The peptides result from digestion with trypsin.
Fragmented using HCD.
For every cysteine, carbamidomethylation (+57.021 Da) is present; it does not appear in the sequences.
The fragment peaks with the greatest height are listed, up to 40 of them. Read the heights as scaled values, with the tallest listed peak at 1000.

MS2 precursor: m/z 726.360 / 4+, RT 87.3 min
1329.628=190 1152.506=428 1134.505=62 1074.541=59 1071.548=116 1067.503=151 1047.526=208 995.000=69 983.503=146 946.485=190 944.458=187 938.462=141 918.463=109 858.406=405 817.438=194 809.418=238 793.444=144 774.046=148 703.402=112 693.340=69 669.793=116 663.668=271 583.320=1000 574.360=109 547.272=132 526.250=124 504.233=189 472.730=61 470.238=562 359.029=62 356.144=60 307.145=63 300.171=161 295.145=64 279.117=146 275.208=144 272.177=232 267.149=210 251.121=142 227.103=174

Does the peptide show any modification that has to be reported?
No modification to report.

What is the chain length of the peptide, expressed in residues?
24 residues long.

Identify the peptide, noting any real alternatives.
RTPDLPEEEYVKEEIQENEEAVKK [0.99]

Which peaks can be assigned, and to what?
* 227.10 = int PE
* 275.21 = y2
* 356.14 = int PEE
* 470.24 = b4
* 574.36 = y5
* 583.32 = b5
* 703.40 = y6
* 774.05 = y19^3+
* 809.42 = b7
* 817.44 = y7
* 858.41 = b14^2+
* 918.46 = y15^2+
* 938.46 = b8
* 946.49 = y8
* 1047.53 = y17^2+
* 1067.50 = b9
* 1074.54 = y9
* 1329.63 = b11

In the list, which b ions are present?
b4, b5, b7, b8, b9, b11 and b14.